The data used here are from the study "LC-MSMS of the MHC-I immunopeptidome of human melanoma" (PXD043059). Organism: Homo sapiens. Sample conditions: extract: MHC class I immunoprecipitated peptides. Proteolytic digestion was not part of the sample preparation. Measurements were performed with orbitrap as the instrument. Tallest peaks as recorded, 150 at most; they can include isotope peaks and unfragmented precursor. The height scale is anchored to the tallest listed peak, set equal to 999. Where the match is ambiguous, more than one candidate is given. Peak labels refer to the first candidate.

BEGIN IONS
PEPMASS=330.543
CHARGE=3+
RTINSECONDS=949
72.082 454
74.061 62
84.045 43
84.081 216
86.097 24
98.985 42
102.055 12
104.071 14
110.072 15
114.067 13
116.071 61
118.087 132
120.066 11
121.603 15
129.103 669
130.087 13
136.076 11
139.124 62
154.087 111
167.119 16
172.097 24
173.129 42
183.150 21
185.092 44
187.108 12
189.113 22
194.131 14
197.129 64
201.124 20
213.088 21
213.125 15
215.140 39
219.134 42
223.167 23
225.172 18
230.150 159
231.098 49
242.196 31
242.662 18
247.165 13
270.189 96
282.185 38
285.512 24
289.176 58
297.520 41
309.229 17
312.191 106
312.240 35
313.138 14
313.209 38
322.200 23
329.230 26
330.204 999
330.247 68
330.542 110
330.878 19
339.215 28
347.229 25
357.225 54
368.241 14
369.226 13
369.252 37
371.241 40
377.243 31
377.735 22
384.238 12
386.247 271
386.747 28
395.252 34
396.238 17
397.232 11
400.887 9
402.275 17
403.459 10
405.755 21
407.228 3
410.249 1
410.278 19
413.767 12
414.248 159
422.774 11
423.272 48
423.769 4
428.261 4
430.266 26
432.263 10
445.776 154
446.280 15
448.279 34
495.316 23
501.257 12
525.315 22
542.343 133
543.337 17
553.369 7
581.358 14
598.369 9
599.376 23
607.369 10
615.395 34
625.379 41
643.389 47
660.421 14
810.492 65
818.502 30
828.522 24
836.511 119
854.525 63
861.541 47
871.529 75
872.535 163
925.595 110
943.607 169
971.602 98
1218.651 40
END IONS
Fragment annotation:
118.09 y(1)
219.13 y(2)
347.23 y(3)
448.28 y(4)
357.23 b(3)
414.25 b(4)
542.34 b(5)
643.39 b(6)
322.20 b(6)++
386.25 b(7)++
872.54 b(8)
201.12 y(2)-H2O
430.27 y(4)-H2O
339.22 b(3)-H2O
396.24 b(4)-H2O
525.32 b(5)-NH3
625.38 b(6)-H2O
377.24 b(7)-H2O++
377.74 b(7)-NH3++
854.53 b(8)-H2O
428.26 b(8)-NH3++
242.20 a(2)
615.40 a(6)
330.54 parent+++
72.08 Imm-V
74.06 Imm-T
84.08 Imm-K-NH3
86.10 Imm-L/I
330.88 parent+++ M+1
386.75 b(7)++ M+1
Interpretation: RLSGKTKTV - very high, 99%
PTMs: none
Molecular formula: C42H80N14O13
Matched intensity: 33%
Cleavages seen: 6 of 8
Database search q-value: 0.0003
Protein: Multivesicular body subunit 12A (MVB12A, Q96EY5)
Position in protein: 123-131
Organism: Homo sapiens
Order not shown by the fragments: R1-S3